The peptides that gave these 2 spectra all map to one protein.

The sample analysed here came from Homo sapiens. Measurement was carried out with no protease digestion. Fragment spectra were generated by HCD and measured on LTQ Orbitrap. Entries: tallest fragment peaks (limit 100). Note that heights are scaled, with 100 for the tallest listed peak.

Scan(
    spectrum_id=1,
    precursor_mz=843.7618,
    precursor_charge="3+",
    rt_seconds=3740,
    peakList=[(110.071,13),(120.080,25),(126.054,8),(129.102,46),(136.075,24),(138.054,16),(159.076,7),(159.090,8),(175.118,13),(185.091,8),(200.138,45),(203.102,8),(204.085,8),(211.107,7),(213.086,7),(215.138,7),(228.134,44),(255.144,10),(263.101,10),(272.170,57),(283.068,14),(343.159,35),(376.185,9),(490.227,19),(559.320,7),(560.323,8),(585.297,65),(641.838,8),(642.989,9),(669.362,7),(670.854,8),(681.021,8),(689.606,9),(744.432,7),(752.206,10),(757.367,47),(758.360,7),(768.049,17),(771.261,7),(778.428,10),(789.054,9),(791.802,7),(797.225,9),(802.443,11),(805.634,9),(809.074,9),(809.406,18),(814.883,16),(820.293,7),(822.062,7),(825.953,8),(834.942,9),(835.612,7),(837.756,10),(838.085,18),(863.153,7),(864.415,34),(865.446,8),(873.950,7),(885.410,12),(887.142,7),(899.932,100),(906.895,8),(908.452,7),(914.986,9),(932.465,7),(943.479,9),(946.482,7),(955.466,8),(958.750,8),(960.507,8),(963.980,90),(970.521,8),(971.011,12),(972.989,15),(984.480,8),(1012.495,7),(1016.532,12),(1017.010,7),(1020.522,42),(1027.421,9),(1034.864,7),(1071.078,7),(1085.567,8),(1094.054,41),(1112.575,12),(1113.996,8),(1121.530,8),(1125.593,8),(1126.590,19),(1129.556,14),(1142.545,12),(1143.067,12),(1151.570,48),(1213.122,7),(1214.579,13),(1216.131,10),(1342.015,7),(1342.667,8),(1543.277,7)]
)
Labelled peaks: [(175.118, "y1 +R"), (272.170, "y2 +P"), (585.297, "y5 +SPE"), (885.410, "y8 +GQD"), (1142.545, "y11 +ASV"), (757.367, "y14++ +TNR"), (814.883, "y15++ +D"), (864.415, "y16++ +V"), (899.932, "y17++ +A"), (963.980, "y18++ +K"), (1020.522, "y19++ +L"), (1094.054, "y20++ +F"), (1151.570, "y21++ +D"), (768.049, "y21+++"), (228.134, "b2 +NL"), (343.159, "b3 +D"), (490.227, "b4 +F"), (802.443, "b7 +LKA"), (1016.532, "b9 +VD"), (972.989, "b18++"), (1129.556, "b21++ +SPE"), (255.144, "y2-NH3"), (955.466, "y18-NH3++"), (1143.067, "y21-NH3++"), (211.107, "b2-NH3"), (200.138, "a2"), (837.756, "parent-H2O+++"), (838.085, "parent-NH3+++"), (159.076, "int(AS)"), (185.091, "int(SP)"), (263.101, "int(DF)"), (376.185, "int(LDF)"), (120.080, "imm F")]
Ranking: {"NLDFLKAVDTNRASVGQDSPEPR": "almost certain"}

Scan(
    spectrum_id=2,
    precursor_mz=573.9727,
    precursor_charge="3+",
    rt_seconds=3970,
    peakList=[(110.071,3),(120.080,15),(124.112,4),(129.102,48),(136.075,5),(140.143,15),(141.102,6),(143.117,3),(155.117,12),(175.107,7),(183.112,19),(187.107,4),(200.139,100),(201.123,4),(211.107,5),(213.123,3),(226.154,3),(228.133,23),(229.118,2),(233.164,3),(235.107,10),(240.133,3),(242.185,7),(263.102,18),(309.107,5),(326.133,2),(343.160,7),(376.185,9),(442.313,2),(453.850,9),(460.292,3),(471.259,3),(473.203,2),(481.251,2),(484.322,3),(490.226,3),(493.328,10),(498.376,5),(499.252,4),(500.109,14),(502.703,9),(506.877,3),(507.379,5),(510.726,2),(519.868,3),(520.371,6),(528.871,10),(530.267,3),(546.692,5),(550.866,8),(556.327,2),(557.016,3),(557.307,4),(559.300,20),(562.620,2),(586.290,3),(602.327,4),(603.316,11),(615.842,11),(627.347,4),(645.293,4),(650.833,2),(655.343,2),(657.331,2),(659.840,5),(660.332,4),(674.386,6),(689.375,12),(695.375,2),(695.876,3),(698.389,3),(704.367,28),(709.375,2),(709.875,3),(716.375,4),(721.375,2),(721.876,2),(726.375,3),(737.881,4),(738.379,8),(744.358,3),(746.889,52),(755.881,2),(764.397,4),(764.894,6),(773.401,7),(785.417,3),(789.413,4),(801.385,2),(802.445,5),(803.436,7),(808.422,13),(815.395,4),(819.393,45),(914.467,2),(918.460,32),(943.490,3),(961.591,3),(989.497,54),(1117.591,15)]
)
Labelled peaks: [(175.107, "y2 +VG"), (704.367, "y7"), (819.393, "y8 +D"), (918.460, "y9 +V"), (989.497, "y10 +A"), (615.842, "y12++ +LK"), (689.375, "y13++ +F"), (746.889, "y14++ +D"), (803.436, "y15++ +L"), (228.133, "b2 +NL"), (343.160, "b3 +D"), (490.226, "b4 +F"), (603.316, "b5 +L"), (802.445, "b7 +KA"), (1117.591, "b10 +VDT"), (559.300, "b10++"), (773.401, "b14++"), (801.385, "y8-H2O"), (737.881, "y14-H2O++"), (738.379, "y14-NH3++"), (211.107, "b2-NH3"), (326.133, "b3-NH3"), (473.203, "b4-NH3"), (586.290, "b5-NH3"), (785.417, "b7-NH3"), (721.375, "b13-NH3++"), (764.397, "b14-H2O++"), (764.894, "b14-NH3++"), (200.139, "a2"), (187.107, "int(SV)"), (201.123, "int(LD-CO)"), (229.118, "int(LD)"), (235.107, "int(DF-CO)"), (242.185, "int(LK)"), (263.102, "int(DF)"), (376.185, "int(LDF)"), (460.292, "int(FLKA)"), (120.080, "imm F"), (721.876, "b13-NH3++ M+1")]
Ranking: {"NLDFLKAVDTNRASVG": "almost certain"}

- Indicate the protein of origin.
  Plexin domain-containing protein 2 (PLXDC2, Q6UX71).

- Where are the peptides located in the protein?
  NLDFLKAVDTNRASVG (68-83), NLDFLKAVDTNRASVGQDSPEPR (68-90).

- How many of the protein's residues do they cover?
  4% of the protein: 23 of 529 residues.